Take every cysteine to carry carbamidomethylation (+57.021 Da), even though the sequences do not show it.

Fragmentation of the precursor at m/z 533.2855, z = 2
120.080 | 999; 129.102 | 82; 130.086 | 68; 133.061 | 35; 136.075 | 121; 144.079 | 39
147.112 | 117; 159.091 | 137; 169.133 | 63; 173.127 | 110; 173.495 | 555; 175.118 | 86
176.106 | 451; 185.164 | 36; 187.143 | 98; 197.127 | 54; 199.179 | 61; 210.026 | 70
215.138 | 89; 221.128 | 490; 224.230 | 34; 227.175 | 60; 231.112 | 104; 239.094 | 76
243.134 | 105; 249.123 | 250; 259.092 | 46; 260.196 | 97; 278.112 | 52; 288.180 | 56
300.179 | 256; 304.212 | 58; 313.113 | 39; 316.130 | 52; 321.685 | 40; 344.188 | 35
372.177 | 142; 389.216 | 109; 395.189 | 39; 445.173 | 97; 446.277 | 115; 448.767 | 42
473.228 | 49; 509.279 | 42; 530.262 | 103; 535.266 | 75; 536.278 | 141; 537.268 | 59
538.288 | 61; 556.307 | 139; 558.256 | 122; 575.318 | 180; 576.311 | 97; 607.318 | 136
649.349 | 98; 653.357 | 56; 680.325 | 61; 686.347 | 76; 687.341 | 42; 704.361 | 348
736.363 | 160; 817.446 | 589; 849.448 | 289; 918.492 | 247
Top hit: FTIEEWIK
Confidence: 99%
PTMs: none; Chemical formula: C52H76N10O14; Calculated monoisotopic mass: 1064.5542 Da; Error: +2.1 ppm; Bonds covered: 7 of 7; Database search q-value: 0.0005; Stretches of unproven order: none
Interpreted peaks: imm F at 120.080 | y1-H2O at 129.102 | y1-NH3 at 130.086 | y1 at 147.112 | imm W at 159.091 | TI-CO internal at 187.143 | TI-H2O internal at 197.127 | TI internal at 215.138 | a2 at 221.128 | b2-H2O at 231.112 | IE internal at 243.134 | b2 at 249.123 | EE internal at 259.092 | y2 at 260.196 | EW internal at 316.130 | IEE internal at 372.177 | EEW internal at 445.173 | y3 at 446.277 | IEEW internal at 558.256 | y4 at 575.318 | y5-H2O at 686.347 | y5-NH3 at 687.341 | y5 at 704.361 | y6 at 817.446 | y7 at 918.492

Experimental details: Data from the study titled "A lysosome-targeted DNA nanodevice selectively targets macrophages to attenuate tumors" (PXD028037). The sample analysed here came from Mus musculus. Protease for the digest: trypsin. Spectra were acquired by HCD fragmentation; the instrument was Orbitrap Fusion Lumos.